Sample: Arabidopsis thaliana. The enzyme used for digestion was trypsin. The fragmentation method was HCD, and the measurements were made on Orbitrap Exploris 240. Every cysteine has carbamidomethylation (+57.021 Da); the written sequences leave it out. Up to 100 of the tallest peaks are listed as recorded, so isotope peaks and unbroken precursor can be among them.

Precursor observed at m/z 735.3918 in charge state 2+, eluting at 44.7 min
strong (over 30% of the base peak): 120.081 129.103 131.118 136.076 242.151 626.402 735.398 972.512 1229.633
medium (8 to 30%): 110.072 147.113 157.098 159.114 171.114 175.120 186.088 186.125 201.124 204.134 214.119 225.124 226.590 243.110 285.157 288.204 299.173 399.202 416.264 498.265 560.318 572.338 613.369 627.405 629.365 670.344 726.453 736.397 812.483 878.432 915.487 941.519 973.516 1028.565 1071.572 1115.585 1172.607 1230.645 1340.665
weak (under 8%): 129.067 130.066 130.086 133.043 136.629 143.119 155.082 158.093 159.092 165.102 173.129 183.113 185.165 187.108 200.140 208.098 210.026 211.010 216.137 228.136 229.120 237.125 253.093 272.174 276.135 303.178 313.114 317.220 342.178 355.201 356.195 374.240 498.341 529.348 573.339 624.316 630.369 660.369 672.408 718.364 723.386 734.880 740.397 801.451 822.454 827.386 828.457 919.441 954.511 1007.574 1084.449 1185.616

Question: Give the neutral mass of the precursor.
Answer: From (m/z − 1.00728) × 2 we get 1468.769 Da.

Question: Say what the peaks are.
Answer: 147.113: y1 | 204.134: y2 | 317.220: y3 | 374.240: y4 | 572.338: y6 | 629.365: y7 | 828.457: y9 | 915.487: y10 | 972.512: y11 | 1071.572: y12 | 1185.616: y13 | 157.098: b1 | 214.119: b2 | 285.157: b3 | 399.202: b4 | 498.265: b5 | 130.086: y1-NH3 | 187.108: y2-NH3 | 740.397: y8-NH3 | 954.511: y11-H2O | 624.316: b7-H2O | 129.103: a1 | 186.125: a2 | 228.136: internal GLG | 243.110: internal GAN | 342.178: internal GANV | 573.339: y6 isotope | 630.369: y7 isotope | 973.516: y11 isotope

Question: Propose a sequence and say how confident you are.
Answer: [+43.0058]-LGANVGSAQGPTGLGK, 90%

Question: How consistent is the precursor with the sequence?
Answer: With a calculated m/z of 735.3890, the error comes to +3.8 ppm.

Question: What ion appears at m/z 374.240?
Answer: That peak, m/z 374.240, is y4: the last 4 residues (GLGK), charge 1+.